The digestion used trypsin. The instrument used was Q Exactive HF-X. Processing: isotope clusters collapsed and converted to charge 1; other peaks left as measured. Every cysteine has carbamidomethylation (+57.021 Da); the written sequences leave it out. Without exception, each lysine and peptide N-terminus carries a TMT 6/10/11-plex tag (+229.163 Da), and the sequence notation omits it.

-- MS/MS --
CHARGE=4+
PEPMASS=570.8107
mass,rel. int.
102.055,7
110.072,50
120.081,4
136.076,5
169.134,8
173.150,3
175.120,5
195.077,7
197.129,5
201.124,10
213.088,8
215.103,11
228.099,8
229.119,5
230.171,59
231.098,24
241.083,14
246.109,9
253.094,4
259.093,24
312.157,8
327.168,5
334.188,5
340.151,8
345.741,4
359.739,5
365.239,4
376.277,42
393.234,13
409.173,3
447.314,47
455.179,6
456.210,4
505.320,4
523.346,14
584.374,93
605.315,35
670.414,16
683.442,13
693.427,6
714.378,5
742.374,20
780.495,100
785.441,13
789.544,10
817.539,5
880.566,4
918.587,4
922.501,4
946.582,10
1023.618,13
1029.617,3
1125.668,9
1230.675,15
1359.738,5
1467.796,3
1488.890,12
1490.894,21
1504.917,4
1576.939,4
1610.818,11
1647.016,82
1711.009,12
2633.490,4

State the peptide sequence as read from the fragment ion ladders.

For precursor m/z 570.8107 and charge 4+: neutral mass 2279.214 Da.

From the C-terminus, the y series, with water plus one proton (19.018) as its origin:
y1 376.277: +357.259 = K(+229.16)
y2 523.346: +147.069 = F
y3 670.414: +147.068 = F
y4 785.441: +115.027 = D
y5 922.501: +137.060 = H
Difference between MH+ and the last y ion: 1357.72 = residues not identified by this step

Start at 1.007 (a proton) and follow the b series from the N-terminus:
b1 393.234: +392.227 = Y with the terminal +229.16
b3 605.315: +212.081 = maybe D + P; order not shown
b4 742.374: +137.059 = H
b6 1230.675: +488.301 = maybe K(+229.16) + M; order not shown
b ion 1610.818: +380.143 = residues not identified by this step
(MH+ - H2O) less the final b ion: 651.39 = residues not identified by this step

Joining the ladders at b 1230.675 and y 922.501: 128.05 = Q

Partial sequence: Y<212.081>H<488.301>QHDFFK.

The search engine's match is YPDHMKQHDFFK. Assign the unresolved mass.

212.081: PD, 212.080 by calculation
488.301: MK[TMT6plex], 488.298 by calculation
Whole peptide: calculated 2279.213 Da, measured 2279.214.

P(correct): 99%
Peak assignments: {"immonium H": 110.072, "immonium F": 120.081, "immonium Y": 136.076, "cleaved tag": 230.171, "a1": 365.239, "y1": 376.277, "b1": 393.234, "y2": 523.346, "b3": 605.315, "y3": 670.414, "a4": 714.378, "b4": 742.374, "y4": 785.441, "y5": 922.501, "b6": 1230.675, "b9": 1610.818}